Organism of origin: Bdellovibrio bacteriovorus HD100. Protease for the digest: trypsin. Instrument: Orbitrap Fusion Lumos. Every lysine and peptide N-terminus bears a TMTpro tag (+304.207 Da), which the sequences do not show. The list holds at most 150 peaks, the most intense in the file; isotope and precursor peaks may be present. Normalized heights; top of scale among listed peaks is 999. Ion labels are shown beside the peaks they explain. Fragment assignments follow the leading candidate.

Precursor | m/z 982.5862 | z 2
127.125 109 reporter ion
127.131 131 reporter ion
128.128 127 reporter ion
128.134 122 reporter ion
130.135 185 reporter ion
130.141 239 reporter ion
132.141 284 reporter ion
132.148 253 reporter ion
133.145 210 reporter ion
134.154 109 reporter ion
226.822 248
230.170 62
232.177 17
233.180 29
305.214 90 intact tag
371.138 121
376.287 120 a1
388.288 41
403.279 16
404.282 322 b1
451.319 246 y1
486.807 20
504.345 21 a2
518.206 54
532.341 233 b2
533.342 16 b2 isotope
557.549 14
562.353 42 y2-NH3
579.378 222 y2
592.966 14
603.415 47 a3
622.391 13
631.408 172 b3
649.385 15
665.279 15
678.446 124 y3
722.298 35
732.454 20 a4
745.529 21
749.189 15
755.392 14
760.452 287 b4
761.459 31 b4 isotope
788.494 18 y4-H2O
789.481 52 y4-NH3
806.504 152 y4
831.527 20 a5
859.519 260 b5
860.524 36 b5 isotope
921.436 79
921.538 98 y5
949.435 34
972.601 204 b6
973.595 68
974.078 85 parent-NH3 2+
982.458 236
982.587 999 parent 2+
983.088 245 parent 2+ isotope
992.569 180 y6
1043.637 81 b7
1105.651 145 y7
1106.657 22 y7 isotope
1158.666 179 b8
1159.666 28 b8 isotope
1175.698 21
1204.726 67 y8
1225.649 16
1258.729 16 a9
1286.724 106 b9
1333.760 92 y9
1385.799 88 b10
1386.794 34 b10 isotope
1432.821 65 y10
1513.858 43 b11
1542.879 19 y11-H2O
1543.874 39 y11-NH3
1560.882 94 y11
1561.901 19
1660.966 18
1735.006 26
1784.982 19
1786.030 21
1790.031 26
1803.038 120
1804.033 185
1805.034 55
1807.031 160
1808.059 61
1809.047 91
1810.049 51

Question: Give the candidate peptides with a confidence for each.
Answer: VQVEVLADQVQK
P(correct): 99%

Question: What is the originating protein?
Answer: DUF2796 domain-containing protein (Bd1110, Q6MNX0), residues 140 to 151.

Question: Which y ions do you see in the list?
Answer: y1, y2, y3, y4, y5, y6, y7, y8, y9, y10 and y11.